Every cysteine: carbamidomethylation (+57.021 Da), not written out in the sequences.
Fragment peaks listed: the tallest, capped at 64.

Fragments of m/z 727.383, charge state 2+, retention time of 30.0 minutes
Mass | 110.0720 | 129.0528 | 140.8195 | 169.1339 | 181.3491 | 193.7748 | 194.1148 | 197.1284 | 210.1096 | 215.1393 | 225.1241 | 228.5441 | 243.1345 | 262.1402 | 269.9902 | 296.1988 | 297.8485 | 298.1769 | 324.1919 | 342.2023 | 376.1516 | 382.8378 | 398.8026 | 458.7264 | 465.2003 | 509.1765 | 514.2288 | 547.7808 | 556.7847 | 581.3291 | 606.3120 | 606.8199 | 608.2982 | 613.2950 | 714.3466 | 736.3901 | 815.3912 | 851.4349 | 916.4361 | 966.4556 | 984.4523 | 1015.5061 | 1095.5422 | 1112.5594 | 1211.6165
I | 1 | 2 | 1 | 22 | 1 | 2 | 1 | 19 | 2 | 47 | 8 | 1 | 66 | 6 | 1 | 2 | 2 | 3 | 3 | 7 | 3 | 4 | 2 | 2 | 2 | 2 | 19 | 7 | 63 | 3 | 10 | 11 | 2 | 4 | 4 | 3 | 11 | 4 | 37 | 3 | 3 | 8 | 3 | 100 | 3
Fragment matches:
ion	m/z
y2 +DK	262.14
y4 +HD	514.23
y5 +V	613.30
y6 +T	714.35
y7 +T	815.39
y8 +T	916.44
y8 2+	458.73
y9 +V	1015.51
y10 +P	1112.56
y10 2+	556.78
y11 +V	1211.62
y11 2+	606.31
b2 +EI	243.13
b3 +V	342.20
y10-NH3	1095.54
y10-H2O 2+	547.78
b2-H2O	225.12
b3-H2O	324.19
a2	215.14
int(VP-CO)	169.13
int(VP)	197.13
int(VPV)	296.20
int(PVT)	298.18
immonium H	110.07
Leading candidate: EIVPVTTTVHDDK, 99%
Modifications: none
Intensity explained: 89%
Protein's organism: Homo sapiens

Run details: The sample was obtained from Homo sapiens. Which fragmentation method? HCD.